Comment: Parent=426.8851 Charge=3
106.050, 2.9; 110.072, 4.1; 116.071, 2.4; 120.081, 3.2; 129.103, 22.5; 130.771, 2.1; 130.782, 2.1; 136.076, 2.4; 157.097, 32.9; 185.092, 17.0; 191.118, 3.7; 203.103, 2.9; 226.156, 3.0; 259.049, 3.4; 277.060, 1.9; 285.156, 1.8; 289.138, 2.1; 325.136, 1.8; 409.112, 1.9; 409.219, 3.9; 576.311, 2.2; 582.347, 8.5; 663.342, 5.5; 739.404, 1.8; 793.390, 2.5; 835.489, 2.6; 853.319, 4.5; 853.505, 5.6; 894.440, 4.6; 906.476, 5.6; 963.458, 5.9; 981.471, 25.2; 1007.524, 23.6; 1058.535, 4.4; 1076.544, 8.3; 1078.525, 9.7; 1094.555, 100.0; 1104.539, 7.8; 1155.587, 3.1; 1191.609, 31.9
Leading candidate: SPSTSRSGGSSRL (prob. 99%)
Elemental formula: C49H87N19O21
Monoisotopic mass: 1277.6324 Da
Mass error: +0.8 ppm
Share of listed intensity explained: 60%
Cleavages seen: 6 of 12
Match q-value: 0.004
Protein match: Arginine/serine-rich protein 1 (RSRP1, Q9BUV0)
Residues: 18-30
Protein's organism: Homo sapiens
Order not shown by the fragments: S5-R6, G8-L13
Peak identities:
a2+: 157.097
b2+: 185.092
y6+: 576.311
y7+: 663.342
y9+: 906.476
y10+: 1007.524
y11-H2O+: 1076.544
y11+: 1094.555
y12+: 1191.609

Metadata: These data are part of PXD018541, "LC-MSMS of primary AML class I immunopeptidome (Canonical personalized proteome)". In terms of species, the sample is from Homo sapiens. Note that the peptides were measured with no protease digestion. Spectrometer: Q Exactive HF.